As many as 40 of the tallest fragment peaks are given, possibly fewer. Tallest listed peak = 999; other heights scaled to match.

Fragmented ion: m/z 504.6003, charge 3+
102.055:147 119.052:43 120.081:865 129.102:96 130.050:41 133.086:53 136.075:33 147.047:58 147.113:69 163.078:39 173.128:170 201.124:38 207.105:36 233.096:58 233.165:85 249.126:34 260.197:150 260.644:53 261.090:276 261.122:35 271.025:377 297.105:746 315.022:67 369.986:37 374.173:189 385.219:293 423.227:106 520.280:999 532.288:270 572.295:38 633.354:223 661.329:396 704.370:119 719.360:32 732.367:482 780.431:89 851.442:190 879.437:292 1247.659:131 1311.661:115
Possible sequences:
* RIDFEAFLPM[+31.9898]LK - 90%
PTMs: dioxidation on M10 | Molecular formula: C70H110N16O19S | Bond coverage: 9 of 11
Assignments: 102.06 = E immonium; 120.08 = F immonium; 129.10 = y1-H2O; 147.11 = y1; 233.10 = internal-PM[+31.9898]-CO; 260.20 = y2; 260.64 = y4^2+; 261.09 = internal-PM[+31.9898]; 374.17 = internal-LPM[+31.9898]; 385.22 = b3; 423.23 = y3; 520.28 = y4; 532.29 = b4; 661.33 = b5; 704.37 = a6; 732.37 = b6; 780.43 = y6; 851.44 = a7; 879.44 = b7

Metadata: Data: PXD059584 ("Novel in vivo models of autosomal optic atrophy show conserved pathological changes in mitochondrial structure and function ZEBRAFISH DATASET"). The sample was sourced from Danio rerio. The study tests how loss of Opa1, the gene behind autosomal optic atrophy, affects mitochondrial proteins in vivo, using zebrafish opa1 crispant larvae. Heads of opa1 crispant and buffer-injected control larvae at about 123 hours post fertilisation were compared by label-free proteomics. Conditions of this sample: material: larval heads. The digesting enzyme was trypsin. MS/MS acquired on Q Exactive. Note that fragments of known charge are reported as if singly charged.